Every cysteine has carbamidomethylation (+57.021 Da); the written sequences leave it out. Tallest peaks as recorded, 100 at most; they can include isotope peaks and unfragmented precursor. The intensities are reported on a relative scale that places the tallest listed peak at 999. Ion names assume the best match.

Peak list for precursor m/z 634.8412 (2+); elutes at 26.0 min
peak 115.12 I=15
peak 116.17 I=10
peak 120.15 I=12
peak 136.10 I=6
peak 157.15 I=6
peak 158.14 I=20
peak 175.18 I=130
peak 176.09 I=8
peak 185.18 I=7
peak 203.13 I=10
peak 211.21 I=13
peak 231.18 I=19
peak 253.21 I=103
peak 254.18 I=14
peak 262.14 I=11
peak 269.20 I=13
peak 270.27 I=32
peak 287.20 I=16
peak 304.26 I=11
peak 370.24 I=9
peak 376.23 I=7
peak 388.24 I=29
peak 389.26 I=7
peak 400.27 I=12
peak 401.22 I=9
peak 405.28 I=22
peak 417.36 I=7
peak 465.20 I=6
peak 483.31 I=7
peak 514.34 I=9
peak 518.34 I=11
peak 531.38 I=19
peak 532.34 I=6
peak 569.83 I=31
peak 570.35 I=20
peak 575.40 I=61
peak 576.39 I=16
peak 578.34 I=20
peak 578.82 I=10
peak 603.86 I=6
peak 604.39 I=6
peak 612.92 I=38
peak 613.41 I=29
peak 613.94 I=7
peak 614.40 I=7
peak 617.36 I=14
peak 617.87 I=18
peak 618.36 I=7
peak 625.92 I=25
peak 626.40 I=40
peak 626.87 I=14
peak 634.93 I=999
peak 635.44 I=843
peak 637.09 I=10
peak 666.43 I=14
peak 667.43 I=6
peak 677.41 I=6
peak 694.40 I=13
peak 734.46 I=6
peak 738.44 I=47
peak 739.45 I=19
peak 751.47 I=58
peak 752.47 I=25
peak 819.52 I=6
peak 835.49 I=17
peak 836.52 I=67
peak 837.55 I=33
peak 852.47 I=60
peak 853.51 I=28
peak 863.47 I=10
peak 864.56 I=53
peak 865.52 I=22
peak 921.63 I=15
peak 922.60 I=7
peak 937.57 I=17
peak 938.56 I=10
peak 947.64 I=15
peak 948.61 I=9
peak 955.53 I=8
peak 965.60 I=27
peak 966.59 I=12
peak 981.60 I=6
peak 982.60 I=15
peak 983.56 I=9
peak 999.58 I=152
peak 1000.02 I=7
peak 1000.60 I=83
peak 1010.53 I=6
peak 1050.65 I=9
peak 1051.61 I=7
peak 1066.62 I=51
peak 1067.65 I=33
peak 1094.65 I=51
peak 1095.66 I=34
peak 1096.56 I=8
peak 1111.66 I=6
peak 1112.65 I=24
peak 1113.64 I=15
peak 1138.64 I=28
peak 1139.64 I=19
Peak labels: 175.18 y1 +R, 304.26 y2 +E, 405.28 y3 +T, 518.34 y4 +I, 575.40 y5 +G, 738.44 y6 +Y, 852.47 y7 +N, 999.58 y8 +F, 578.34 y9²⁺ +R, 270.27 b2 +LR, 417.36 b3 +F, 531.38 b4 +N, 694.40 b5 +Y, 751.47 b6 +G, 864.56 b7 +I, 965.60 b8 +T, 1094.65 b9 +E, 157.15 y1-H2O, 158.14 y1-NH3, 287.20 y2-NH3, 388.24 y3-NH3, 835.49 y7-NH3, 981.60 y8-H2O, 1138.64 y9-NH3, 253.21 b2-NH3, 400.27 b3-NH3, 514.34 b4-NH3, 677.41 b5-NH3, 734.46 b6-NH3, 947.64 b8-H2O, 666.43 a5, 937.57 a8, 625.92 precursor-H2O²⁺, 120.15 F immonium, 136.10 Y immonium, 389.26 y3-NH3 13C, 532.34 b4 13C, 576.39 y5 13C, 739.45 y6 13C, 752.47 b6 13C, 853.51 y7 13C, 865.52 b7 13C, 966.59 b8 13C, 1095.66 b9 13C, 1139.64 y9-NH3 13C
Sequence: LRFNYGITER (confidence 0.99)
Mods: none
Calculated monoisotopic mass: 1267.6673 Da
Explained intensity: 33%
Species: Chlamydomonas reinhardtii
Order not shown by the fragments: none

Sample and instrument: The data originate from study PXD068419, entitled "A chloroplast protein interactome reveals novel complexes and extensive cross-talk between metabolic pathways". The sample under study is from Chlamydomonas reinhardtii. Affinity purification-mass spectrometry of Venus-3xFLAG-tagged chloroplast proteins in Chlamydomonas reinhardtii was used to map chloroplast protein-protein interactions. Each tagged bait line was purified twice from independently grown cultures, and co-purifying proteins were identified by LC-MS/MS. Sample details: material: cells; genotype: expressing Venus-3xFLAG-tagged chloroplast protein; treatment: anti-FLAG affinity purification; medium: TP medium, air bubbling, 150 umol photons m-2 s-1 light; extract: FLAG pull-down eluate, in-gel tryptic digest. Proteins were subjected to digestion with trypsin. Instrument = Orbitrap Fusion Lumos. MS2 resolution: low (0.5 m/z tolerance).